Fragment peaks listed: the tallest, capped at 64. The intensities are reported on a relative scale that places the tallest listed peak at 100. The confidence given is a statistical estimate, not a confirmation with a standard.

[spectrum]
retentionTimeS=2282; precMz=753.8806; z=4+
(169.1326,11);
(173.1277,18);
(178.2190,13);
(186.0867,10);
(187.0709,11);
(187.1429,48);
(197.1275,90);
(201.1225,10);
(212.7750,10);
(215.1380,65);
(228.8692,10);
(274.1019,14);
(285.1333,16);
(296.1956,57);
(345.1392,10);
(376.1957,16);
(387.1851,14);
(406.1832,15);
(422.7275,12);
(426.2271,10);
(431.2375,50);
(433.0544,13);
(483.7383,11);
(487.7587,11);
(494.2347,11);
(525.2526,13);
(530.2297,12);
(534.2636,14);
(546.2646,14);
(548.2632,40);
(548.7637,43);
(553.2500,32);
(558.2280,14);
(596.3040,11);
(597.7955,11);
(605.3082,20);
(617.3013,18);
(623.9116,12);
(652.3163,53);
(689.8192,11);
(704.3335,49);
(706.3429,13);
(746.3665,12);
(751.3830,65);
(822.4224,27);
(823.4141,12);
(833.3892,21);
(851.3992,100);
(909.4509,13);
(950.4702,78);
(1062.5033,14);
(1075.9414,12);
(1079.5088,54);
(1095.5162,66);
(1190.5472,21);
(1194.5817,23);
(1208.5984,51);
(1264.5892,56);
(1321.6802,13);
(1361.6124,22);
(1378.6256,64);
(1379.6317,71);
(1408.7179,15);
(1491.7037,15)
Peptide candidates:
1. LTVPGNHFVVASGELINGQEVFSADHFK (90%)
Modified residues: none; Chemical formula: C137H206N36O41; Precursor error: -6.9 ppm; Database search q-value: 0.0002; From protein: Aminopeptidase N-like protein peptidase family M1 (Fjoh_3437, A5FEB2); Residues: 255-282; Measured neutral mass: 3011.493 Da; Order taken from the database: L1-T2, V3-E14, G18-Q19, H26-K28
Identified fragments: 431.2375: y3 +HFK | 546.2646: y4 +D | 617.3013: y5 +A | 704.3335: y6 +S | 851.3992: y7 +F | 950.4702: y8 +V | 1079.5088: y9 +E | 1264.5892: y11 +GQ | 1378.6256: y12 +N | 689.8192: y12^2 | 1491.7037: y13 +I | 746.3665: y13^2 | 215.1380: b2 +LT | 1408.7179: b14 | 833.3892: y7-H2O | 1190.5472: y10-NH3 | 1361.6124: y12-NH3 | 197.1275: b2-H2O | 296.1956: b3-H2O | 187.1429: a2 | 173.1277: int. TV-CO | 186.0867: int. GQ | 187.0709: int. GE | 201.1225: int. TV | 274.1019: int. SGE | 285.1333: int. HF | 345.1392: int. ASGE | 387.1851: int. SGEL | 406.1832: int. PGNH | 553.2500: int. PGNHF | 652.3163: int. PGNHFV | 1379.6317: y12 13C

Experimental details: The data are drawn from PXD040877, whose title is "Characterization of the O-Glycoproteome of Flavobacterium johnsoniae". The origin of the sample is Flavobacterium johnsoniae UW101. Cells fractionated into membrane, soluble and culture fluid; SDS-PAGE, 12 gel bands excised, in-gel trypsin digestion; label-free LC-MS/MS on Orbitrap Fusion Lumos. Experimental condition: strain: UW101; material: soluble fraction; extract: SDS-PAGE gel bands, trypsin digest. Protease: trypsin. Measurements were performed with Orbitrap Fusion Lumos as the instrument.